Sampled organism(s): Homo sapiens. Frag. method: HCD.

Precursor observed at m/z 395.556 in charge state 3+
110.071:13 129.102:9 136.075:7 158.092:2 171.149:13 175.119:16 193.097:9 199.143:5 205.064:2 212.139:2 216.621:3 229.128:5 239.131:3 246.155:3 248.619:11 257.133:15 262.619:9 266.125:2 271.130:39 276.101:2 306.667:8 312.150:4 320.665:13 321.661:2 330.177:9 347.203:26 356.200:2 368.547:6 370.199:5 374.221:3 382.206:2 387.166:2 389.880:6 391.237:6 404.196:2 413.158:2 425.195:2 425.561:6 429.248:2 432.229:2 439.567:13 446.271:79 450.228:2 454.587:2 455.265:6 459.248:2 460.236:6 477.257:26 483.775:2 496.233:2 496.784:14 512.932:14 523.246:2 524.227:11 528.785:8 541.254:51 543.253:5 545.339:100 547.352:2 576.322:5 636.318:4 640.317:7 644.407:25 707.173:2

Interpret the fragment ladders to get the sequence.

Precursor m/z = 395.556, charge = 3+, neutral mass = 1183.646 Da.

Series: y; read from: C-terminus; start: water plus a proton (19.018):
y1 175.119: +156.101 = R
y2 246.155: +71.036 = A
y3 347.203: +101.048 = T
y4 446.271: +99.068 = V
y5 545.339: +99.068 = V
y6 644.407: +99.068 = V
Gap from the last y ion to MH+: 540.25 = a stretch that the mass alone does not identify

In the b series, reading runs from the N-terminus and begins at a proton (1.007):
b? 404.196: +403.189 = a stretch that the mass alone does not identify
b? 541.254: +137.058 = H
b? 640.317: +99.063 = V

Partial sequence: [403.189]HVVVTAR.

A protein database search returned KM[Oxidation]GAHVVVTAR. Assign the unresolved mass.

403.189 = KM[Oxidation]GA (calculated 403.189)
The whole peptide comes to 1183.650 Da, against 1183.646 measured.

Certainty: 0.99
Peaks accounted for: 175.119 y1, 246.155 y2, 347.203 y3, 446.271 y4, 545.339 y5, 644.407 y6, 391.237 y7++, 455.265 y9++, 528.785 y10++, 404.196 b4, 541.254 b5, 271.130 b5++, 640.317 b6, 320.665 b6++, 370.199 b7++, 158.092 y1-NH3, 229.128 y2-NH3, 330.177 y3-NH3, 429.248 y4-NH3, 496.784 y10-CH4SO++, 212.139 b2-CH4SO, 387.166 b4-NH3, 477.257 b5-CH4SO, 523.246 b5-H2O, 524.227 b5-NH3, 262.619 b5-NH3++, 576.322 b6-CH4SO, 312.150 b6-NH3++, 374.221 precursor-CH4SO+++, 389.880 precursor-NH3+++, 171.149 internal VV-CO, 199.143 internal VV, 205.064 internal M[Oxidation]G, 266.125 internal GAH, 276.101 internal M[Oxidation]GA, 413.158 internal M[Oxidation]GAH, 110.071 Imm-H